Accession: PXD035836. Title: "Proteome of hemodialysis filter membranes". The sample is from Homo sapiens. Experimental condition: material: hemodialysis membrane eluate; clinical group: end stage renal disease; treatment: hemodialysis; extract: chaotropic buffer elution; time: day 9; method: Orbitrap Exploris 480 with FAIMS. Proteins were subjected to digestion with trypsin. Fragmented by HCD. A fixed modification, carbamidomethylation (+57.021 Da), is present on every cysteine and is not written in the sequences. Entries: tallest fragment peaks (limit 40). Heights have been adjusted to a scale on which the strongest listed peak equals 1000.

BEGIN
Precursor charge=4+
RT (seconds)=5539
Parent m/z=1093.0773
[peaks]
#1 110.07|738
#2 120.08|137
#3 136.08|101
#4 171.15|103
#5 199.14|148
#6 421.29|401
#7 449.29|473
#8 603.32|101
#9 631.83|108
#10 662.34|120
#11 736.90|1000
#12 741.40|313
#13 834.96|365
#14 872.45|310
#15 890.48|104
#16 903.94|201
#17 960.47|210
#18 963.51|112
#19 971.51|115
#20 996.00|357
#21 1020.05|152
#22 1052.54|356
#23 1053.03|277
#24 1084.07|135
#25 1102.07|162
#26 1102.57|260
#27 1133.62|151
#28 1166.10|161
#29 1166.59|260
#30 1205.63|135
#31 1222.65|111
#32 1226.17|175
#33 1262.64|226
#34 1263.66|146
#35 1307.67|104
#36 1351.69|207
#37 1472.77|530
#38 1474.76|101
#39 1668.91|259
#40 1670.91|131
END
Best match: VVLHPDFNIQNYNHDIALVQLQEPVPLGPHVMPVCLPR
Match confidence: fairly confident, 90%
PTMs: only the fixed ones
Formula: C199H310N54O53S2
Backbone bonds with an ion: 16 of 37
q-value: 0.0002
From protein: Isoform 2 of Mannan-binding lectin serine protease 1 (MASP1, P48740-2)
Position in protein: 539-576
Observed mass: 4368.280 Da
Labelled peaks: 736.90: y13++ | 110.07: immonium H | 1472.77: y13+ | 449.29: b4+ | 421.29: a4+ | 834.96: y15++ | 996.00: b17++ | 1052.54: b18++ | 741.40: y6+ | 872.45: y7+ | 1166.59: b31+++ | 1102.57: b19++ iso1 | 1668.91: y15+ | 1262.64: y11+ | 960.47: b16++ | 903.94: b15++ | 1102.07: b19++ | 1166.10: b20++ | 1020.05: y18++ | 1133.62: y20++ | 199.14: b2+ | 120.08: immonium F | 1084.07: y19++ | 1205.63: y10+ | 971.51: y8+ | 963.51: y17++ | 1222.65: b21++ | 631.83: y11++ | 890.48: y16-H2O++ | 1307.67: y34+++ | 171.15: a2+ | 136.08: immonium Y | 603.32: y10++